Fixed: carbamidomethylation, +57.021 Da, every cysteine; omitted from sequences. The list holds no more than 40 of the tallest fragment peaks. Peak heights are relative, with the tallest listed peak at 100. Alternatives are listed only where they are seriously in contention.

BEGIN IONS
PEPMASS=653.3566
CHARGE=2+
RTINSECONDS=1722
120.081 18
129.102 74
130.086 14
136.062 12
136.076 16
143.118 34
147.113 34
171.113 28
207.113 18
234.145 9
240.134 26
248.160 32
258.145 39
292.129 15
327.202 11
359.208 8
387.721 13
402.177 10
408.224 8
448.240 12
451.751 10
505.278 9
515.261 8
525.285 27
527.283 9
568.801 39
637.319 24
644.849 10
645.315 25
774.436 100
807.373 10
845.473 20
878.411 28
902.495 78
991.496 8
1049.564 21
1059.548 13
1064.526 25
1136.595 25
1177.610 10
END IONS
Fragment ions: 147.113 [y1 +K], 637.319 [y5], 1064.526 [y9], 1177.610 [y10 +I], 129.102 [y1-H2O], 130.086 [y1-NH3], 258.145 [y2-H2O], 644.849 [parent-NH3++], 136.076 [immonium Y]
Interpretation: KINALEPTYEK
Confidence: 90%
Theoretical neutral mass: 1304.6976 Da
Error: +0.8 ppm
Backbone bonds with an ion: 4 of 10
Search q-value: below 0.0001
Observed mass: 1304.699 Da

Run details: The study's record names Sulfurospirillum multivorans and Sulfurospirillum cavolei NBRC 109482. Sample conditions: material: cells; extract: crude extract, short SDS gel cleanup. Proteolytic enzyme: trypsin. Acquisition: HCD on Orbitrap Fusion.